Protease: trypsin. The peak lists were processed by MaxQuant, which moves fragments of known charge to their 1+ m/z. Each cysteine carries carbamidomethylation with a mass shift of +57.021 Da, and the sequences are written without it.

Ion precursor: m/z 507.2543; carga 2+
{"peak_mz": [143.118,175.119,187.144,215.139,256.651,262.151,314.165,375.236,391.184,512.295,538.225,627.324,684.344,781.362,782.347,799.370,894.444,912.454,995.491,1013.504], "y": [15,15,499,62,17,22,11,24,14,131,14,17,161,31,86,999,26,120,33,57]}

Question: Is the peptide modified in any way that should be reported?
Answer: Reportable modification: yes; deamidation on N3.

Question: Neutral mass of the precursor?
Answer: The neutral mass is 1012.494 Da, from (m/z − 1.00728) × 2.

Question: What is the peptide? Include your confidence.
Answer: TLN(+0.98)GDHLSR
Confidence: near certain, 99%

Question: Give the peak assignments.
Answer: y7 at 799.370, a2 at 187.144, y6 at 684.344, y4 at 512.295, y8 at 912.454, y7-NH3 at 782.347, b2 at 215.139, precursor at 1013.504, y7-H2O at 781.362, y8-H2O at 894.444, y3 at 375.236, y2 at 262.151, y4++ at 256.651, y5 at 627.324, y1 at 175.119, y7-H2O++ at 391.184, y5++ at 314.165